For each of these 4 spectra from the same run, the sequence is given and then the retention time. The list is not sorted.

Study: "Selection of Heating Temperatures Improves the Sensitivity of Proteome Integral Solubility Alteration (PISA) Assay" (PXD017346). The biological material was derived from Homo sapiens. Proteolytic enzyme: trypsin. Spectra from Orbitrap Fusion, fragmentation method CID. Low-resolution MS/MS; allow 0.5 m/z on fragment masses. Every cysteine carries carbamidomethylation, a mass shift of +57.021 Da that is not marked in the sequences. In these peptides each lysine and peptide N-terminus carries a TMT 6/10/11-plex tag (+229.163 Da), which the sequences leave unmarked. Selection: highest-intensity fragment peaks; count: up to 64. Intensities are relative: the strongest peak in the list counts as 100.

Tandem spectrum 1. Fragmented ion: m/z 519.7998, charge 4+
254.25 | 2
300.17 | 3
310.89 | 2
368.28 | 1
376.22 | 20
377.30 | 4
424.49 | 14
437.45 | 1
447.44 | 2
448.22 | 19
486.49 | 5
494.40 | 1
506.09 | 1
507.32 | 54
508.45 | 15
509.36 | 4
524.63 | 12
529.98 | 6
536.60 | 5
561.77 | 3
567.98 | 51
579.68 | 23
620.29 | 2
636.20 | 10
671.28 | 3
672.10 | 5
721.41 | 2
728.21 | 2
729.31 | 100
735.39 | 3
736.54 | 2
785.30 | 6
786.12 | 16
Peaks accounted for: y1 +K 376.22, y2 +M 507.32, y3 +I 620.29, y3²⁺ 310.89, y4 +D 735.39, b8²⁺ 529.98, b9²⁺ +V 579.68, b10²⁺ +L 636.20, b11²⁺ +A 671.28, b12²⁺ +D 729.31, b13²⁺ +I 785.30, y1 M+1 377.30, y2 M+1 508.45, y4 M+1 736.54
Peptide candidates:
  HM[Oxidation]VFLGGAVLADIMK | 0.99
RT (min): 50.5

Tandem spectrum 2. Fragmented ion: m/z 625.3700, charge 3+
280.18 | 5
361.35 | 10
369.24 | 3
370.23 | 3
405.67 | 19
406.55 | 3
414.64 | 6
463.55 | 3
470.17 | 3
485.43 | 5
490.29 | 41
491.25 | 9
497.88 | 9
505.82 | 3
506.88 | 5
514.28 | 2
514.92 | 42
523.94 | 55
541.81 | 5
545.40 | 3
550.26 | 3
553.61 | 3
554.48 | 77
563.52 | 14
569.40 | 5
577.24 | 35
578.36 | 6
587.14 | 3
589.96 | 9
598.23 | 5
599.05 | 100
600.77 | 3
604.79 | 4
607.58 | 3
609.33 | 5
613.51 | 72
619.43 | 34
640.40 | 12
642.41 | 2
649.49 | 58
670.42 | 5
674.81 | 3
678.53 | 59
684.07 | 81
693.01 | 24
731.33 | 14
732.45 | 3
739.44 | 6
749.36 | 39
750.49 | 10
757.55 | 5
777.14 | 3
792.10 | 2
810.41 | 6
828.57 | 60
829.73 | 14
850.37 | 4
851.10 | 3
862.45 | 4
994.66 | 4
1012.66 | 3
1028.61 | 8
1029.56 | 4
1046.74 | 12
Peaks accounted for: y4 490.29, y5 +S 577.24, y6 +T 678.53, y7 +A 749.36, y8 +L 862.45, y10 +PS 1046.74, y10²⁺ 523.94, b3 +LLL 569.40, b4 +T 670.42, b5 +S 757.55, b6 +A 828.57, b8 +PS 1012.66, b8²⁺ 506.88, b9²⁺ +L 563.52, b10²⁺ +A 599.05, b11²⁺ +T 649.49, b12²⁺ +S 693.01, b14²⁺ +PA 777.14, y7-H2O 731.33, b8-H2O 994.66, b8-H2O²⁺ 497.88, b9-H2O²⁺ 554.48, b10-H2O²⁺ 589.96, b11-H2O²⁺ 640.40, b12-H2O²⁺ 684.07, precursor-H2O³⁺ 619.43, y4 M+1 491.25, y5 M+1 578.36, y7-H2O M+1 732.45, y7 M+1 750.49, b6 M+1 829.73
Peptide candidates:
  LLLTSAPSLATSPAFR | 0.99
RT (min): 47.7

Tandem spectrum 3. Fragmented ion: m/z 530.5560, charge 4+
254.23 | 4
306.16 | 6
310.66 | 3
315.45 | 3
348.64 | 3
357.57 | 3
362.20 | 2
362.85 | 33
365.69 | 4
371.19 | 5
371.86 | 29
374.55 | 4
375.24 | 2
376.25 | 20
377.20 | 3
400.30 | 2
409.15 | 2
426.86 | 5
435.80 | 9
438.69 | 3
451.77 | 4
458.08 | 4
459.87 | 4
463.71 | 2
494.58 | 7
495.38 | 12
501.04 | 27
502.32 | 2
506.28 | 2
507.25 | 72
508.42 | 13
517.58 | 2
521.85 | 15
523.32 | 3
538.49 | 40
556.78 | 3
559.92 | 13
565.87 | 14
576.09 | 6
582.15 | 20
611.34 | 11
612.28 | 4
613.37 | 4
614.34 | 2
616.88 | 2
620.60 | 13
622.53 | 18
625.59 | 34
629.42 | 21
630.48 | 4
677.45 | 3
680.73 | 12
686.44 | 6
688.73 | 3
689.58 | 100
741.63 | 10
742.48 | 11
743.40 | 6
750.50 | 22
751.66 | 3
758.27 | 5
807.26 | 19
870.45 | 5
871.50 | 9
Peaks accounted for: y1 +K 376.25, y2 +M 507.25, y6²⁺ 495.38, y7²⁺ +E 559.92, y8²⁺ +M 625.59, y9²⁺ +Q 689.58, b2 +AV 400.30, b4 +QT 629.42, b5 +L 742.48, b5²⁺ 371.86, b6 +Q 870.45, b6²⁺ 435.80, b8²⁺ +ME 565.87, b9²⁺ +L 622.53, b10²⁺ +Q 686.44, b11²⁺ +Q 750.50, b12²⁺ +I 807.26, b4-H2O 611.34, b11-H2O²⁺ 741.63, y1 M+1 377.20, y2 M+1 508.42, b4-H2O M+1 612.28, b4 M+1 630.48, b5 M+1 743.40
Peptide candidates:
  AVQTLQMELQQIMK | 0.99
RT (min): 63.8

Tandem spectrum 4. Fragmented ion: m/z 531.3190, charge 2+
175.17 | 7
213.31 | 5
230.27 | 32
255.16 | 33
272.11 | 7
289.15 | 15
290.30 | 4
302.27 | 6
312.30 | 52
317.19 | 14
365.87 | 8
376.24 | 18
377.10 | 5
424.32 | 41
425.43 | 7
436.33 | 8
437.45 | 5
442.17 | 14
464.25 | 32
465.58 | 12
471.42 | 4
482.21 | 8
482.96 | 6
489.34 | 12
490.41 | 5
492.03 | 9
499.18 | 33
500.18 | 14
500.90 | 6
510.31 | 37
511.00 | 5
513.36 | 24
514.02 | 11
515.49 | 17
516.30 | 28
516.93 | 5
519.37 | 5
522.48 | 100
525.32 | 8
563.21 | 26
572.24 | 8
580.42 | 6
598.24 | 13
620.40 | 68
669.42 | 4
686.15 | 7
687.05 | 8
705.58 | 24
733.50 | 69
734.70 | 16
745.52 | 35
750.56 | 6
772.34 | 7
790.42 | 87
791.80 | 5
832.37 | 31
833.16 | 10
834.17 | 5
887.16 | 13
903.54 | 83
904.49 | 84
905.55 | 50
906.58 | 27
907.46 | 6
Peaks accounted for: y1 +R 175.17, y2 +P 272.11, y4 +LG 442.17, y5 +G 499.18, y6 +V 598.24, y7 +F 745.52, b1 +S 317.19, b2 +F 464.25, b3 +V 563.21, b4 +G 620.40, b5 +L 733.50, b6 +G 790.42, y5-NH3 482.21, y6-H2O 580.42, b6-H2O 772.34, a1 289.15, a2 436.33, precursor-H2O²⁺ 522.48, y5 M+1 500.18, b5 M+1 734.70
Peptide candidates:
  SFVGLGPR | 0.99
RT (min): 13.6